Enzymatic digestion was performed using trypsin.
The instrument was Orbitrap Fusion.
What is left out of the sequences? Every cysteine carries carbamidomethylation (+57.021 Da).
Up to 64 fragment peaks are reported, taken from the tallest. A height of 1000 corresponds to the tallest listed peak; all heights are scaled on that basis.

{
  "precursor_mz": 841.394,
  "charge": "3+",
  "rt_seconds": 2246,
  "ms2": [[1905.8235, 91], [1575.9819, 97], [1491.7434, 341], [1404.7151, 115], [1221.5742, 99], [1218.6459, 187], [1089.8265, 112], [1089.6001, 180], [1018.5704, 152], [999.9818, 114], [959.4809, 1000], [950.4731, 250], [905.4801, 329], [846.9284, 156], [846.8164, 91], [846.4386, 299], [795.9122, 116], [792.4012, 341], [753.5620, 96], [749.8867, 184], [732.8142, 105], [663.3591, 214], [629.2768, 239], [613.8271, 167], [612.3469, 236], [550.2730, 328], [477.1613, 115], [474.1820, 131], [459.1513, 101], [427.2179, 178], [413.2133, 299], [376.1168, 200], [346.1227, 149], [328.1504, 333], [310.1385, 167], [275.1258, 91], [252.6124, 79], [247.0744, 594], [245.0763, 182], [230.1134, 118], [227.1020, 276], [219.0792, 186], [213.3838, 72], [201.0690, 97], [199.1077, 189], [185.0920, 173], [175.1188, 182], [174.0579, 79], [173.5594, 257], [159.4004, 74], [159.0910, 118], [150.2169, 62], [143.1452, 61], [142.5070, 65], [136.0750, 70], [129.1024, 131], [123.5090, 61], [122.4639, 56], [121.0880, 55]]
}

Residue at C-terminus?
Lysine, symbol K.

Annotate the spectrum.
129.1024 -> y1-H2O | 199.1077 -> int(PE-CO) | 219.0792 -> a2 | 227.1020 -> int(PE) | 230.1134 -> int(TGA) | 245.0763 -> int(DE) | 247.0744 -> b2 | 275.1258 -> int(HH) | 310.1385 -> int(PET-H2O) | 328.1504 -> int(PET) | 346.1227 -> int(DET) | 376.1168 -> b3 | 413.2133 -> y3 | 427.2179 -> int(PETV) | 459.1513 -> b4-H2O | 477.1613 -> b4 | 550.2730 -> y4 | 629.2768 -> int(PETVSD) | 663.3591 -> y5 | 792.4012 -> y6 | 795.9122 -> y14(2+) | 846.4386 -> y15(2+) | 905.4801 -> y7 | 950.4731 -> y17-H2O(2+) | 959.4809 -> y17(2+) | 1018.5704 -> y8 | 1089.6001 -> y9 | 1218.6459 -> y10 | 1404.7151 -> y12 | 1491.7434 -> y13

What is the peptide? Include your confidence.
1) MDETGAPETVSDAEALLELHHEK - 0.99

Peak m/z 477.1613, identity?
The peak at m/z 477.1613 belongs to b4, i.e. the first 4 residues (MDET), charge 1+.

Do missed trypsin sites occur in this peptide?
Count: 0.

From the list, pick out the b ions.
b2, b3 and b4.